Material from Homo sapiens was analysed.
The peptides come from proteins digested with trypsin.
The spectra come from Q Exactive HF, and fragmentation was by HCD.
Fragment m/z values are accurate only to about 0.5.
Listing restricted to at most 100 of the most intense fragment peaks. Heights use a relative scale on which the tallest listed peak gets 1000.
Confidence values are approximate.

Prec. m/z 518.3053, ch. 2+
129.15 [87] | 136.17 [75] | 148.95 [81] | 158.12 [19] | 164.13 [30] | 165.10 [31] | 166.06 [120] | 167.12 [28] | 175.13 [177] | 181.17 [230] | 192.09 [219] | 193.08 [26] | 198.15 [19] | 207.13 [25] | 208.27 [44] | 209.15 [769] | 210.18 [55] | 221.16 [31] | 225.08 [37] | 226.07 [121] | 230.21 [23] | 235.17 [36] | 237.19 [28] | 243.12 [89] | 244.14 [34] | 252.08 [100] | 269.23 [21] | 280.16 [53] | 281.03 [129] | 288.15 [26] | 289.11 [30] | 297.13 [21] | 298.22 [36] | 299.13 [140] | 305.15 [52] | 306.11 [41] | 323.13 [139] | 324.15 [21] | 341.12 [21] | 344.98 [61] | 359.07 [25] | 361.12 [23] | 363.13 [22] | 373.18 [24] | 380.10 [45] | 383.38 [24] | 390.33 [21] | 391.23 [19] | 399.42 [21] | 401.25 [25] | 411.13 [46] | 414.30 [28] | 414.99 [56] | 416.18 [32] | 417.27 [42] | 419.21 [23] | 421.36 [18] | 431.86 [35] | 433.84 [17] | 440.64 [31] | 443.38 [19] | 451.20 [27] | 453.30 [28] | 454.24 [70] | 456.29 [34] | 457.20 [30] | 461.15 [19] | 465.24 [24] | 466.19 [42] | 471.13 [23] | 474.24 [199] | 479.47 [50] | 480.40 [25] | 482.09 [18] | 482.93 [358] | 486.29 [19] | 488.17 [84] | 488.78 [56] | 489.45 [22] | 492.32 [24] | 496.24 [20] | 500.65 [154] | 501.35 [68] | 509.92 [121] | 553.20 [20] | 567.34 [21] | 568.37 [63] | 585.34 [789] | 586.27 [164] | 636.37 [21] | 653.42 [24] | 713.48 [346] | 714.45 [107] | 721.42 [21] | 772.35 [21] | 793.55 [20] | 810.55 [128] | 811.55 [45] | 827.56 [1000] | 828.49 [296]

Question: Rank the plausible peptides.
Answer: AHNKPSLIR
Assignment confidence: 99%

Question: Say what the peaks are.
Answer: y1 = 175.13 | a2 = 181.17 | b2 = 209.15 | y2 = 288.15 | b3-H2O = 305.15 | b3 = 323.13 | y3 = 401.25 | b4 = 451.20 | y8 2+ = 482.93 | y5-H2O = 567.34 | y5-NH3 = 568.37 | y5 = 585.34 | y5 isotope = 586.27 | y6 = 713.48 | y6 isotope = 714.45 | y7-NH3 = 810.55 | y7-NH3 isotope = 811.55 | y7 = 827.56 | y7 isotope = 828.49

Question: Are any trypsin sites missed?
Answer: It has none.

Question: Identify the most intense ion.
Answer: It is y7 at m/z 827.56: the last 7 residues (NKPSLIR), charge 1+.

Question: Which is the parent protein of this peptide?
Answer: Cullin-associated NEDD8-dissociated protein 1 (CAND1, Q86VP6), residues 1034 to 1042.

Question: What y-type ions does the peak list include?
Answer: y1, y2, y3, y5, y6, y7 and y8.